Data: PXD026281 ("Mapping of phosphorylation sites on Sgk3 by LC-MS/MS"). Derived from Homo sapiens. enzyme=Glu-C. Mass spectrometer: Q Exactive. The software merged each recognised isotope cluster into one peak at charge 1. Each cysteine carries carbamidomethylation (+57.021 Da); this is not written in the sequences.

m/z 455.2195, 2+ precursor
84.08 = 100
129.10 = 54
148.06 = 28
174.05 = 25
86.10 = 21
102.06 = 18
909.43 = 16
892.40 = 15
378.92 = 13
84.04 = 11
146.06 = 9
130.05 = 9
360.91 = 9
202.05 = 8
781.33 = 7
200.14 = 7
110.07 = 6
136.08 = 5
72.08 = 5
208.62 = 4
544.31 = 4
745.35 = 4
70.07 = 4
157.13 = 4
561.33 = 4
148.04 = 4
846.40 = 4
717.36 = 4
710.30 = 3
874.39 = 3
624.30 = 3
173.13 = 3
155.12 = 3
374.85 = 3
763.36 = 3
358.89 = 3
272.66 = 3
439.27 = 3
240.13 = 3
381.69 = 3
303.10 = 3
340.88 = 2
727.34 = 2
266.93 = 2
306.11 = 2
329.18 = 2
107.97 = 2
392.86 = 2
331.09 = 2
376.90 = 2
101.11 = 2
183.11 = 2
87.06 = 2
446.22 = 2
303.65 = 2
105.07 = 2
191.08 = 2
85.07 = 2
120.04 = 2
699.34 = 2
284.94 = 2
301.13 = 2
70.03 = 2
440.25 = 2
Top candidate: KAKESW[Dioxidation]E
Confidence: 90%
Formula: C39H60N10O15 | Error: +0.5 ppm | Share of listed intensity explained: 46% | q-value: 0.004
Peak labels:
84.08	immonium K-NH3
148.06	y1
102.06	immonium E
909.43	p
84.04	immonium E-H2O
130.05	y1-H2O
781.33	y6
200.14	b2
544.31	b5
745.35	b6-NH3
710.30	y5
272.66	b5 2+
439.27	b4-H2O
381.69	b6 2+
101.11	a1
183.11	b2-NH3
446.22	p-H2O 2+
440.25	b4-NH3